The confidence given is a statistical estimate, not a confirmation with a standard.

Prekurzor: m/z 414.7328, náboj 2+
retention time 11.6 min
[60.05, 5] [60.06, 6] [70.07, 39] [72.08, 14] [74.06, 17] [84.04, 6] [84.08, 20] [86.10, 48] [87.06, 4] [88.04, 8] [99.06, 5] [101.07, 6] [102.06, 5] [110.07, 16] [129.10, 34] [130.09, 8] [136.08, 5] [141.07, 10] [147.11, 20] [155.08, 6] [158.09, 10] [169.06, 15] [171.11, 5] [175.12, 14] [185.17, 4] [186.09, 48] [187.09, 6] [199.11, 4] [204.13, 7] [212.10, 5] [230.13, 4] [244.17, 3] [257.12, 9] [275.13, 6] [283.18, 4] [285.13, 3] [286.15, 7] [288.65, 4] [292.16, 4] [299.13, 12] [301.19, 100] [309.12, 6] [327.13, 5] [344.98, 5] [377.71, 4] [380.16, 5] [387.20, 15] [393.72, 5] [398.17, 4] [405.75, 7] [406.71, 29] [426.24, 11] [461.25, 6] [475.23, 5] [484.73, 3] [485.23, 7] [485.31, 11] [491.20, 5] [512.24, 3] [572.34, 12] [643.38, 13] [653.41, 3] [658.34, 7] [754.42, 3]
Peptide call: ANASAIPGK (prob. 99%)
Mods: none
Monoisotopic mass: 827.4501 Da
Error: +1.1 ppm
Share of listed intensity explained: 58%
Bonds covered: 6 of 8
Species: Homo sapiens
Fragment annotation: 60.05 Imm-S; 70.07 Imm-P; 84.08 Imm-K-17; 86.10 Imm-L/I; 87.06 Imm-N; 129.10 y1-18; 130.09 y1-17; 147.11 y1; 155.08 int. PG; 158.09 a2; 169.06 b2-17; 186.09 b2; 204.13 y2; 257.12 b3; 283.18 y3-18; 301.19 y3; 327.13 b4-17; 398.17 b5-17; 485.31 y5; 572.34 y6; 643.38 y7

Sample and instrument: The sample analysed here came from Homo sapiens. The sample: strain: U2OS; treatment: hydroxyurea; time: 2 h; extract: His10-SUMO-2 conjugate purification (denaturing). Peptides were produced with trypsin as the protease. The fragments were produced by HCD.